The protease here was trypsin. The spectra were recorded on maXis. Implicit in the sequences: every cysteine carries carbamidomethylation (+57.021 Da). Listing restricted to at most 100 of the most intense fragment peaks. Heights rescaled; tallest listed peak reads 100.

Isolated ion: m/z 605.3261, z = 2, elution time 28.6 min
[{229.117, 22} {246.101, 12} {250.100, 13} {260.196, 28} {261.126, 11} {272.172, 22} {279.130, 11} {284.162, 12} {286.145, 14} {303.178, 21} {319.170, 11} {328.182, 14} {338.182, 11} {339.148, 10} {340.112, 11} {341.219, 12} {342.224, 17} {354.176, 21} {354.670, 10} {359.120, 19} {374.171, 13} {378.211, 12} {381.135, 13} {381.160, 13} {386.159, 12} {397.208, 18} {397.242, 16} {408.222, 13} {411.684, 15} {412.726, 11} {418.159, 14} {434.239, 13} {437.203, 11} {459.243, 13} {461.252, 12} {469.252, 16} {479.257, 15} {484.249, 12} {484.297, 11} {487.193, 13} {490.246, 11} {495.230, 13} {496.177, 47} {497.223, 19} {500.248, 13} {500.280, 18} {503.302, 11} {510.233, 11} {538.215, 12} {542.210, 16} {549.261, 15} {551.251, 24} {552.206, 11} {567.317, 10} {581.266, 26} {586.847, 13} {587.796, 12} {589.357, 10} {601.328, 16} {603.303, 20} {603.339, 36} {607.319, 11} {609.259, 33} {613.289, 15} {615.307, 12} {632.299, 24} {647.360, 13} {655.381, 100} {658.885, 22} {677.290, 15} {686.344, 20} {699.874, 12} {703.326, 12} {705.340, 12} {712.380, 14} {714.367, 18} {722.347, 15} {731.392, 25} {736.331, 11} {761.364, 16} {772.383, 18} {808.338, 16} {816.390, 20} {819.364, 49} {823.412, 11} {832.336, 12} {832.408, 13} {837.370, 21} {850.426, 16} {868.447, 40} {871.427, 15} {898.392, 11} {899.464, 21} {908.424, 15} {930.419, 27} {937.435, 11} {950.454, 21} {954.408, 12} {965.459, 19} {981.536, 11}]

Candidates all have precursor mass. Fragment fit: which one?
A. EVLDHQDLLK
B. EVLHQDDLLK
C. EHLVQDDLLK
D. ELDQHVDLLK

Candidate B. Matches (b and y ions) = 7 for A, 11 for B, 8 for C and 4 for D.

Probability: 0.99
Fragment annotation:
229.117,b2+
260.196,y2+
461.252,b4-H2O+
479.257,b4+
603.339,y5+
607.319,b5+
714.367,y6-NH3+
722.347,b6+
731.392,y6+
819.364,b7-H2O+
837.370,b7+
850.426,y7-H2O+
868.447,y7+
950.454,b8+
981.536,y8+